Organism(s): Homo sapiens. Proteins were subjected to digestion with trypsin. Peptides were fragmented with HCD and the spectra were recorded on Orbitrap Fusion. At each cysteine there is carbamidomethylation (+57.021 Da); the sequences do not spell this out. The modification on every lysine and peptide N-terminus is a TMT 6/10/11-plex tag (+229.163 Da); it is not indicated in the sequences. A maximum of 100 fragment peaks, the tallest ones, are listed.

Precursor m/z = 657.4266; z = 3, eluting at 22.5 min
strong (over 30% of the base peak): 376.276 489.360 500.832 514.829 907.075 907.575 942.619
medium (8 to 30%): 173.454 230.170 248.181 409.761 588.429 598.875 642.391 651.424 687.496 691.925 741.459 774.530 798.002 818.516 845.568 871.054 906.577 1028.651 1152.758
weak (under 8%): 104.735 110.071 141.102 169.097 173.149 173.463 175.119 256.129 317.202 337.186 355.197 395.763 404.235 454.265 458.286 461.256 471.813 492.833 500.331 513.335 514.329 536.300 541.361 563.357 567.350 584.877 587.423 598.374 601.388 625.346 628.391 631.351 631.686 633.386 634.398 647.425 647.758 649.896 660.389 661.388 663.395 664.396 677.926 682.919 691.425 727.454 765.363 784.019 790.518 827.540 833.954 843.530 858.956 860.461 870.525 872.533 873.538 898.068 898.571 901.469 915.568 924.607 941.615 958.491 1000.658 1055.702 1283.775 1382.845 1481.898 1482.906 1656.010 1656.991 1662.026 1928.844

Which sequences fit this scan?
1. SSGKPIPASVVLK: high

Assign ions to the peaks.
376.276 [y1], 489.360 [y2], 588.429 [y3], 687.496 [y4], 774.530 [y5], 845.568 [y6], 942.619 [y7], 471.813 [y7(2+)], 1055.702 [y8], 1152.758 [y9], 784.019 [y11(2+)], 827.540 [y12(2+)], 317.202 [b1], 404.235 [b2], 461.256 [b3], 818.516 [b4], 409.761 [b4(2+)], 915.568 [b5], 458.286 [b5(2+)], 1028.651 [b6], 514.829 [b6(2+)], 563.357 [b7(2+)], 598.875 [b8(2+)], 1283.775 [b9], 642.391 [b9(2+)], 1382.845 [b10], 691.925 [b10(2+)], 1481.898 [b11], 741.459 [b11(2+)], 798.002 [b12(2+)], 924.607 [y7-H2O], 633.386 [b9-H2O(2+)], 682.919 [b10-H2O(2+)], 790.518 [a4], 1000.658 [a6], 651.424 [precursor-H2O(3+)], 141.102 [int PA-CO], 169.097 [int PA], 256.129 [int PAS], 355.197 [int PASV], 454.265 [int PASVV], 567.350 [int PASVVL], 230.170 [intact tag], 1482.906 [b11 iso1]

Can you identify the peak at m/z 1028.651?
Ion b6 is the peak at m/z 1028.651: the first 6 residues (SSGKPI), charge 1+.

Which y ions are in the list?
y1, y2, y3, y4, y5, y6, y7, y8, y9, y11 and y12.

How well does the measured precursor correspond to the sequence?
The theoretical value, m/z 657.4254, yields a relative error of +1.8 ppm.